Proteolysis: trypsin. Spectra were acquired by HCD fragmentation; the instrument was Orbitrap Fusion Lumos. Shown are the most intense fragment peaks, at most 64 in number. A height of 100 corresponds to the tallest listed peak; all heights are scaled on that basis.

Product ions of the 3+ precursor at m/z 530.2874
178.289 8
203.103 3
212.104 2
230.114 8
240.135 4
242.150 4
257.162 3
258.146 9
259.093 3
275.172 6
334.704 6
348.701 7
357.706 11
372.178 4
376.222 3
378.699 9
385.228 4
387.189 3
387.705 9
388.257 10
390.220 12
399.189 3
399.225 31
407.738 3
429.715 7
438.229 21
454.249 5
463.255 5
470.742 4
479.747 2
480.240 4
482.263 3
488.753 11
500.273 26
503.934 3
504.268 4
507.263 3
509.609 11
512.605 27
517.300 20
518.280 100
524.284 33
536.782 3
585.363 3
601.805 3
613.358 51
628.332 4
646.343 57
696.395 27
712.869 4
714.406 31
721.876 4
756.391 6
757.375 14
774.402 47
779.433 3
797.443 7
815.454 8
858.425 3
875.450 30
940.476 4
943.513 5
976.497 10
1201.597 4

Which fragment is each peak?
* 275.172 = y2+ +QK
* 388.257 = y3+ +L
* 517.300 = y4+ +E
* 646.343 = y5+ +E
* 774.402 = y6+ +Q
* 387.705 = y6++
* 875.450 = y7+ +T
* 438.229 = y7++
* 976.497 = y8+ +T
* 488.753 = y8++
* 258.146 = b2+ +KE
* 387.189 = b3+ +E
* 500.273 = b4+ +L
* 613.358 = b5+ +L
* 714.406 = b6+ +T
* 357.706 = b6++
* 815.454 = b7+ +T
* 943.513 = b8+ +Q
* 536.782 = b9++ +E
* 1201.597 = b10+ +E
* 721.876 = b12++ +LQ
* 257.162 = y2-H2O+
* 628.332 = y5-H2O+
* 756.391 = y6-H2O+
* 757.375 = y6-NH3+
* 378.699 = y6-H2O++
* 858.425 = y7-NH3+
* 429.715 = y7-NH3++
* 479.747 = y8-H2O++
* 480.240 = y8-NH3++
* 240.135 = b2-H2O+
* 482.263 = b4-H2O+
* 696.395 = b6-H2O+
* 348.701 = b6-H2O++
* 797.443 = b7-H2O+
* 399.225 = b7-H2O++
* 463.255 = b8-H2O++
* 712.869 = b12-H2O++
* 585.363 = a5+
* 524.284 = parent-H2O+++
* 203.103 = TT internal
* 212.104 = TQ-H2O internal
* 230.114 = TQ internal
* 242.150 = LQ internal
* 259.093 = EE internal
* 372.178 = EEL internal

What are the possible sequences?
KEELLTTQEELQK 99%

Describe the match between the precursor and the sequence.
Taking 530.2858 as the calculated m/z, the error equals +3.0 ppm.